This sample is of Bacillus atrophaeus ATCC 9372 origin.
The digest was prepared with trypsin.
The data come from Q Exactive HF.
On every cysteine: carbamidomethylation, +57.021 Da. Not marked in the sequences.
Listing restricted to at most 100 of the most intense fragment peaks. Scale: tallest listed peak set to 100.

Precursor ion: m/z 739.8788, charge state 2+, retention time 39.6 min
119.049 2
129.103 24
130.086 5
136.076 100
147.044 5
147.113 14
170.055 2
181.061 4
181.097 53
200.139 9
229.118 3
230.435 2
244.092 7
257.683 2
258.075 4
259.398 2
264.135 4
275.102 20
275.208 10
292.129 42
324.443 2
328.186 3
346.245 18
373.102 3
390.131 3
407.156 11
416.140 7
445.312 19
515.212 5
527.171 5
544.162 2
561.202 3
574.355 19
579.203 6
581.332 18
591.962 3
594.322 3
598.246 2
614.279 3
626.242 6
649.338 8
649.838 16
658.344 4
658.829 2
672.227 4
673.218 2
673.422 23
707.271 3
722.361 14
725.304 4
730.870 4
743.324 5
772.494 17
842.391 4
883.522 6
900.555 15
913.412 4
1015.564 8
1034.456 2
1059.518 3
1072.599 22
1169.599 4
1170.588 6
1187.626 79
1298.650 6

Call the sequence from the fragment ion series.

In neutral form, the 2+ precursor at m/z 739.8788 has a mass of 1477.743 Da.

y ladder as read from the C-terminus, with water plus a proton (19.018) as the base:
y1 147.113: +128.095 = K
y2 275.208: +128.095 = K
y3 346.245: +71.037 = A
y4 445.312: +99.067 = V
y5 574.355: +129.043 = E
y6 673.422: +99.067 = V
y7 772.494: +99.072 = V
y8 900.555: +128.061 = Q
y9 1015.564: +115.009 = D
y10 1072.599: +57.035 = G
y11 1187.626: +115.027 = D
How far from the last y ion to MH+? 291.12 = a gap that could be Q + Y

Reading from the N-terminal end, the b series starts at a proton (1.007):
b2 292.129: +291.122 = a gap that could be Q + Y
b3 407.156: +115.027 = D
b5 579.203: +172.047 = a gap that could be D + G
b6 707.271: +128.068 = Q
b ion 1034.456: +327.185 = an open gap

The steps fix [291.122 Da]DGDQVVEVAKK, where a mass stands for residues that they leave open.

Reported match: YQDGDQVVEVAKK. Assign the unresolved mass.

- YQ: calculated 291.122, observed 291.122
The whole peptide comes to 1477.741 Da, against 1477.743 measured.

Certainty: very high, 99%
Ion assignments: y1-H2O = 129.10 | y1-NH3 = 130.09 | imm. Y = 136.08 | y1 = 147.11 | int(AK) = 200.14 | int(VE) = 229.12 | int(QD) = 244.09 | a2 = 264.14 | b2-NH3 = 275.10 | y2 = 275.21 | b2 = 292.13 | int(VVE) = 328.19 | y3 = 346.25 | b3-NH3 = 390.13 | b3 = 407.16 | int(QDGD) = 416.14 | y4 = 445.31 | b5-H2O = 561.20 | y5 = 574.36 | b5 = 579.20 | y11^2 = 594.32 | y12-H2O^2 = 649.34 | y12-NH3^2 = 649.84 | y12^2 = 658.34 | y6 = 673.42 | b6 = 707.27 | p-H2O^2 = 730.87 | y7 = 772.49 | y8-NH3 = 883.52 | y8 = 900.56 | y9 = 1015.56 | b9 = 1034.46 | y10 = 1072.60 | y11-NH3 = 1170.59 | y11 = 1187.63 | y12-NH3 = 1298.65